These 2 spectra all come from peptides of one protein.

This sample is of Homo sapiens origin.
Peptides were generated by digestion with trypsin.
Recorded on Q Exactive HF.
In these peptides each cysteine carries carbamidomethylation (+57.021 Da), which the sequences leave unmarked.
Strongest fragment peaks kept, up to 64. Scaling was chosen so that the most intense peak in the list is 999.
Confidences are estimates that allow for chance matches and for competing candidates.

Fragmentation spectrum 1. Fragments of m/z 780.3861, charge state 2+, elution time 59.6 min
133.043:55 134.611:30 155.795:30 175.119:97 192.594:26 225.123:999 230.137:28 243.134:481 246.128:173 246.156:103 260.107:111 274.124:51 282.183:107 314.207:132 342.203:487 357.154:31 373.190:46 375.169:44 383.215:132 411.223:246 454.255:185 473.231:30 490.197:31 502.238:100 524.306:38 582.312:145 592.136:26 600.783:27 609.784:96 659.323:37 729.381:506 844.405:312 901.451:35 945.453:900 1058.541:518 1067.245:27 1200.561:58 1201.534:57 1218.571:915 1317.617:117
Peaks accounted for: 175.12: y1 +R; 246.16: y2 +A; 383.22: y3 +H; 454.26: y4 +A; 582.31: y5 +Q; 729.38: y6 +F; 844.41: y7 +D; 945.45: y8 +T; 473.23: y8^2+; 1058.54: y9 +L; 1218.57: y10 +C; 609.78: y10^2+; 659.32: y11^2+ +V; 243.13: b2 +(+42.01)-SL; 342.20: b3 +V; 502.24: b4 +C; 1200.56: y10-H2O; 1201.53: y10-NH3; 600.78: y10-H2O^2+; 225.12: b2-H2O; 314.21: a3; 246.13: internal CL-CO; 260.11: internal VC; 274.12: internal CL; 373.19: internal LVC; 375.17: internal CLT; 490.20: internal CLTD; 133.04: imm C(cam)
Leading candidate: (+42.01)-SLVCLTDFQAHAR
Conf.: confident, 99%
Lower-ranked matches: none close

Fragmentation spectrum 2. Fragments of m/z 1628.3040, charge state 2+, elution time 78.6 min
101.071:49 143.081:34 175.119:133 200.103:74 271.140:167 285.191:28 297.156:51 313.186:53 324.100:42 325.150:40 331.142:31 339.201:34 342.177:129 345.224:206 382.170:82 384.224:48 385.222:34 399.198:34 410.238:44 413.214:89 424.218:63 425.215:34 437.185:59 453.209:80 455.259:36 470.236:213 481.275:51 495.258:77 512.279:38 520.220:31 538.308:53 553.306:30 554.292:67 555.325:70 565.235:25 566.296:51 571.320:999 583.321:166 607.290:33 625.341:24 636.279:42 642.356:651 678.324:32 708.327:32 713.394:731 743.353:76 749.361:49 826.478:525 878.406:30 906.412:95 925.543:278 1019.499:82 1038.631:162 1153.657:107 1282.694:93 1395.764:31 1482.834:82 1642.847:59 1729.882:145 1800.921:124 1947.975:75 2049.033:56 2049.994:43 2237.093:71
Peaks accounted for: 175.12: y1 +R; 345.22: y3 +GL; 571.32: y5 +PE; 642.36: y6 +A; 713.39: y7 +A; 826.48: y8 +I; 925.54: y9 +V; 1038.63: y10 +I; 1153.66: y11 +D; 1282.69: y12 +E; 1642.85: y15 +CSL; 1729.88: y16 +S; 1800.92: y17 +A; 1947.98: y18 +F; 2049.03: y19 +T; 2237.09: y21 +TS; 143.08: b2 +AA; 271.14: b3 +Q; 342.18: b4 +A; 413.21: b5 +A; 470.24: b6 +G; 583.32: b7 +I; 743.35: b8 +C; 906.41: b9 +Y; 1019.50: b10 +I; 553.31: y5-H2O; 554.29: y5-NH3; 325.15: b4-NH3; 453.21: b6-NH3; 566.30: b7-NH3; 385.22: a5; 555.33: a7; 200.10: internal AQ; 313.19: internal AAGI; 324.10: internal CY; 331.14: internal GIC; 437.19: internal ICY; 101.07: imm Q
Leading candidate: AAQAAGICYITSTFASCSLEDIVIAAPEGLR
Conf.: confident, 99%
Lower-ranked matches: none close

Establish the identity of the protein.
2-Hydroxyacid oxidase 2 (HAO2, Q9NYQ3).

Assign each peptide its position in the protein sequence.
SLVCLTDFQAHAR (2-14), AAQAAGICYITSTFASCSLEDIVIAAPEGLR (95-125).

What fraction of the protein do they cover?
The coverage comes to 44 of 351 residues, or 13%.